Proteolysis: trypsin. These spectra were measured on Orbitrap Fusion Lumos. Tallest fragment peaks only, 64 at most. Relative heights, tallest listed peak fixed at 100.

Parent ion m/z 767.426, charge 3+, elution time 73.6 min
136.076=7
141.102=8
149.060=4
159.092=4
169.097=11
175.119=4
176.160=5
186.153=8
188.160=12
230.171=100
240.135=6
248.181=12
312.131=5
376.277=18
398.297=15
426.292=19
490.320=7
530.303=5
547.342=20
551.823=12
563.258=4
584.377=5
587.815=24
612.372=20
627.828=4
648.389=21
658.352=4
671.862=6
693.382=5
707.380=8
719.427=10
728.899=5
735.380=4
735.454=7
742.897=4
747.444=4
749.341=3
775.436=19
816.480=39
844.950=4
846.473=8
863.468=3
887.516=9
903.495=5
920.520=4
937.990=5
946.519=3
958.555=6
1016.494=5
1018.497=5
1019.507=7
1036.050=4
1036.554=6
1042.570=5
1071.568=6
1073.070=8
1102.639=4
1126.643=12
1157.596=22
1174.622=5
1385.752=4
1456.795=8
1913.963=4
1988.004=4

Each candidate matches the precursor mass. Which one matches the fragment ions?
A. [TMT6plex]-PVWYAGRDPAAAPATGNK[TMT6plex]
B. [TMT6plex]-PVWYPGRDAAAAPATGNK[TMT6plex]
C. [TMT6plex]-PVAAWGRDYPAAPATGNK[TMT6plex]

Option A, [TMT6plex]-PVWYAGRDPAAAPATGNK[TMT6plex].

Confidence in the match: 0.99
Peak labels: y1+ (376.277); y2+ (490.320); y3+ (547.342); y4+ (648.389); y5+ (719.427); y6+ (816.480); y7+ (887.516); y8+ (958.555); y10+ (1126.643); y15++ (844.950); y16++ (937.990); b2+ (426.292); b3+ (612.372); b4+ (775.436); b5+ (846.473); b6+ (903.495); b7++ (530.303); b8+ (1174.622); b8++ (587.815); b10++ (671.862); b11++ (707.380); b12++ (742.897); b7-NH3+ (1042.570); b8-NH3+ (1157.596); b9-NH3++ (627.828); a2+ (398.297); a3+ (584.377); a4+ (747.444); int. PA-CO (141.102); int. PA (169.097); int. PAA (240.135); imm Y (136.076); imm W (159.092); tag ion (230.171)